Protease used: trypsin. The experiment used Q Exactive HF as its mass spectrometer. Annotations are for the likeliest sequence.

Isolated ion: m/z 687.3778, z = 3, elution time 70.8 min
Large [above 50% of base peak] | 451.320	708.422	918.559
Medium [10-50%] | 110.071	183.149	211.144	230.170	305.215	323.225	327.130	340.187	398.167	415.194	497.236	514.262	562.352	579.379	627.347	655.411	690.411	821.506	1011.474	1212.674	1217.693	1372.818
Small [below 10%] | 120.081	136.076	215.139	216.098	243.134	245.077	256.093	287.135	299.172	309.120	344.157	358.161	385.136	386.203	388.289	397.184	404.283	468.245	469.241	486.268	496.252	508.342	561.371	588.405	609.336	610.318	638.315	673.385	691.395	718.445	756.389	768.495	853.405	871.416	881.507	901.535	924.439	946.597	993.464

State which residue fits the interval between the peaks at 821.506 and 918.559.
Taking the difference yields 97.053, in agreement with proline (P), residue mass 97.053.

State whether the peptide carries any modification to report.
Yes. Modification list: a TMTpro tag on K16.

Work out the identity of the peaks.
451.320 y1 | 579.379 y2 | 708.422 y3 | 821.506 y4 | 918.559 y5 | 216.098 b2 | 344.157 b3 | 415.194 b4 | 514.262 b5 | 627.347 b6 | 756.389 b7 | 871.416 b8 | 561.371 y2-H2O | 562.352 y2-NH3 | 690.411 y3-H2O | 691.395 y3-NH3 | 901.535 y5-NH3 | 327.130 b3-NH3 | 397.184 b4-H2O | 398.167 b4-NH3 | 496.252 b5-H2O | 497.236 b5-NH3 | 609.336 b6-H2O | 610.318 b6-NH3 | 853.405 b8-H2O | 924.439 b9-H2O | 1011.474 b10-H2O | 486.268 a5 | 183.149 internal-LP-CO | 211.144 internal-LP | 215.139 internal-IE-CO | 243.134 internal-IE | 245.077 internal-ED | 287.135 internal-SQA | 299.172 internal-QAV | 340.187 internal-PLE | 358.161 internal-IED | 386.203 internal-SQAV | 468.245 internal-PLEQ | 305.215 tag ion

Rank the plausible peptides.
#1 QSQAVIEDASLPLEQK(tmtpro): 0.99